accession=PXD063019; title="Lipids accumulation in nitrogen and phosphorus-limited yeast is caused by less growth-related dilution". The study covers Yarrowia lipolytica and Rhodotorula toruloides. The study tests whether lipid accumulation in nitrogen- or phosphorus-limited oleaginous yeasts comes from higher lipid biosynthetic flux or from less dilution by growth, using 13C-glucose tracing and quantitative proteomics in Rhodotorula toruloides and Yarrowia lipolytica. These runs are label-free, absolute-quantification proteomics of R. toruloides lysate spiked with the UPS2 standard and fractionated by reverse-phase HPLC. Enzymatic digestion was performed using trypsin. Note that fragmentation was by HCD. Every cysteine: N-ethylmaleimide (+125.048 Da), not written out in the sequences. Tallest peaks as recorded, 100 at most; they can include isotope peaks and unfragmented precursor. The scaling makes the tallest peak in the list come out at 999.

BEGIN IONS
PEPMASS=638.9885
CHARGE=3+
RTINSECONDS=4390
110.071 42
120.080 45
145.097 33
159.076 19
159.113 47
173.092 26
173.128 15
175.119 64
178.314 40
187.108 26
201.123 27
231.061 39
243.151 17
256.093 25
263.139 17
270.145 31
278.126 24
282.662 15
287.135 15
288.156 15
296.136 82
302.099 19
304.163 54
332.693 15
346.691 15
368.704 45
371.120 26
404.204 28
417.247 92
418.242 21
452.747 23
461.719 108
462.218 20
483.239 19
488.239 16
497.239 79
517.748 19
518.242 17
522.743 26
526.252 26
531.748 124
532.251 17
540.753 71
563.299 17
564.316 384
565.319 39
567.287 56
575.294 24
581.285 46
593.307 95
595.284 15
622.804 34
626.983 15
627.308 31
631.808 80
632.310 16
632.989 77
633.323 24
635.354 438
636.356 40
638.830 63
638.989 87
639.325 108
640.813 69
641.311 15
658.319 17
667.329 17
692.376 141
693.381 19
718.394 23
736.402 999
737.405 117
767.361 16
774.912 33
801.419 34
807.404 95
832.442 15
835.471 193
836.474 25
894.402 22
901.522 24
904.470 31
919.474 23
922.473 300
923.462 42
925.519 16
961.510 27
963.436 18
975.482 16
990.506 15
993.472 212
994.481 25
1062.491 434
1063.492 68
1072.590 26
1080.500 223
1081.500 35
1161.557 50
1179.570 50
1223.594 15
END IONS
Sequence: SAHPSLVDDASVTAFLER (0.99)
Monoisotopic mass: 1913.9483 Da | Mass error: -2.4 ppm | Explained intensity: 83% | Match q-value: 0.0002 | Order not fixed by the main ion series: S1-A2, P4-L6
Peak annotations: immonium H = 110.071 | immonium F = 120.080 | TA-CO internal = 145.097 | b2 = 159.076 | SV-CO internal = 159.113 | TA internal = 173.092 | SL-CO internal = 173.128 | y1 = 175.119 | SV internal = 187.108 | SL internal = 201.123 | DD internal = 231.061 | SVT-H2O internal = 270.145 | b3-H2O = 278.126 | y4++ = 282.662 | y2-NH3 = 287.135 | SVT internal = 288.156 | b3 = 296.136 | DDA internal = 302.099 | y2 = 304.163 | b7++ = 346.691 | y6++ = 368.704 | b8++ = 404.204 | y3 = 417.247 | y7++ = 418.242 | y8-H2O++ = 452.747 | b9++ = 461.719 | b9++ iso1 = 462.218 | b10++ = 497.239 | b11-H2O++ = 531.748 | b11-H2O++ iso1 = 532.251 | b11++ = 540.753 | y4 = 564.316 | y4 iso1 = 565.319 | b6-H2O = 575.294 | b12-H2O++ = 581.285 | b6 = 593.307 | b13-H2O++ = 631.808 | b13-H2O++ iso1 = 632.310 | prec-H2O+++ = 632.989 | prec-H2O+++ iso1 = 633.323 | y5 = 635.354 | y5 iso1 = 636.356 | prec+++ = 638.989 | prec+++ iso1 = 639.325 | b13++ = 640.813 | b13++ iso1 = 641.311 | b14-H2O++ = 667.329 | b7 = 692.376 | b7 iso1 = 693.381 | y6-H2O = 718.394 | y6 = 736.402 | y6 iso1 = 737.405 | y15-H2O++ = 801.419 | b8 = 807.404 | y7 = 835.471 | y7 iso1 = 836.474 | b10 = 993.472 | b10 iso1 = 994.481 | b11-H2O = 1062.491 | b11-H2O iso1 = 1063.492 | b11 = 1080.500 | b11 iso1 = 1081.500 | b12-H2O = 1161.557 | b12 = 1179.570 | y11 = 1223.594